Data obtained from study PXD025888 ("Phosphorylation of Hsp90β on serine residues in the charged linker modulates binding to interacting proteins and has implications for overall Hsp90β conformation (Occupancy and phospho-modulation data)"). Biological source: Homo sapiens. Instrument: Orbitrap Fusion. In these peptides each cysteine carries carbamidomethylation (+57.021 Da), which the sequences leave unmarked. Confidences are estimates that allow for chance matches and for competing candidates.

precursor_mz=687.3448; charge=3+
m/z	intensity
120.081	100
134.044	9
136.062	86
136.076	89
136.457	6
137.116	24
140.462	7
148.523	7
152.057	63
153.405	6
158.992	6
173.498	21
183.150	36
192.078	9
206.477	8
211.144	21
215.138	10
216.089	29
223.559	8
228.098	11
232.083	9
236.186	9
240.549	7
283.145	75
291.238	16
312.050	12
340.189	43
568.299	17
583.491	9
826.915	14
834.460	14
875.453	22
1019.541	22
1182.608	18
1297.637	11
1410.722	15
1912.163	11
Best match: FYPLEIDYGQDEEAVK[Label:13C(6)15N(2)]K[Label:13C(6)15N(2)]
Assignment confidence: almost certain, 99%
Modifications: a heavy SILAC label on K16 and a heavy SILAC label on K17
Chemical formula: C82[13C]12H138N16[15N]4O31
Bond coverage: 7 of 16
Protein match: Poly [ADP-ribose] polymerase 1 (PARP1, P09874)
Organism: Homo sapiens
Precursor neutral mass: 2059.013 Da
Assigned peaks: immonium F = 120.081, immonium Y = 136.076, y(1)-H2O = 137.116, int(PL-CO) = 183.150, int(PL) = 211.144, int(VK[Label:13C(6)15N(2)]) = 236.186, a(2) = 283.145, y(2) = 291.238, int(PLE) = 340.189, int(PLEID) = 568.299, y(7) = 834.460, y(15)++ = 875.453, y(9) = 1019.541, y(10) = 1182.608, y(11) = 1297.637, y(12) = 1410.722